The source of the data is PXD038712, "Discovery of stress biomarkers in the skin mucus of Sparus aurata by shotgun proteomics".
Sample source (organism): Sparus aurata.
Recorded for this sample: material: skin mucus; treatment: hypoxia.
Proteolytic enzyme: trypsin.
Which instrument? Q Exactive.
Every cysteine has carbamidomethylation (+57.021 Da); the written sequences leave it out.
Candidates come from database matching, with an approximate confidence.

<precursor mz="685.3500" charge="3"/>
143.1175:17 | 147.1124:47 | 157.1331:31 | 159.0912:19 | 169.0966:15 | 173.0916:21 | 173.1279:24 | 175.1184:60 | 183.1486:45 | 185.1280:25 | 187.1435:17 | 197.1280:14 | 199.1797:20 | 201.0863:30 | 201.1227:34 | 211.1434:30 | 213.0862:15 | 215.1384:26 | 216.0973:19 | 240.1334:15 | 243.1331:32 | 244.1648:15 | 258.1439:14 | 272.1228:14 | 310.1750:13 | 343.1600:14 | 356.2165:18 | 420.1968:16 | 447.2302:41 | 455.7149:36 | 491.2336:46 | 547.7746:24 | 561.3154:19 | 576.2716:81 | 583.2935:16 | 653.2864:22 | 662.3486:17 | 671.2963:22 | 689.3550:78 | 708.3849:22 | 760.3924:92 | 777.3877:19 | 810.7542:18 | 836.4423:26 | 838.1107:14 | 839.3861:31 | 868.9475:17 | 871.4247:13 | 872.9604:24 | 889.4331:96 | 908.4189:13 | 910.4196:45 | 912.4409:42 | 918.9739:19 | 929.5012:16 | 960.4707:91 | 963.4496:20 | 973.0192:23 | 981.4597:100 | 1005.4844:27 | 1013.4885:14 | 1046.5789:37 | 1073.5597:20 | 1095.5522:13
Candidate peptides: {"PSSAGPSSPAAALAEALENSAR": "90%"}
Modifications: none
Formula: C85H140N26O33
Intensity explained: 55%
Backbone bonds with an ion: 13 of 21
Organism: Sparus aurata
Neutral mass: 2053.028 Da
Order taken from the database: P1-S3, G5-S8, P9-A10, N19-A21
Peak assignments: 175.1184: y1 +R | 447.2302: y4 +NSA | 576.2716: y5 +E | 689.3550: y6 +L | 760.3924: y7 +A | 889.4331: y8 +E | 960.4707: y9 +A | 1073.5597: y10 +L | 272.1228: b3 +PSS | 343.1600: b4 +A | 671.2963: b8 | 839.3861: b10 +PA | 910.4196: b11 +A | 981.4597: b12 +A | 871.4247: y8-H2O | 653.2864: b8-H2O | 963.4496: b12-H2O | 157.1331: internal AL-CO | 169.0966: internal PA | 173.0916: internal AE-CO | 185.1280: internal AL | 201.0863: internal AE | 215.1384: internal LE-CO | 216.0973: internal SAG | 240.1334: internal PAA | 243.1331: internal LE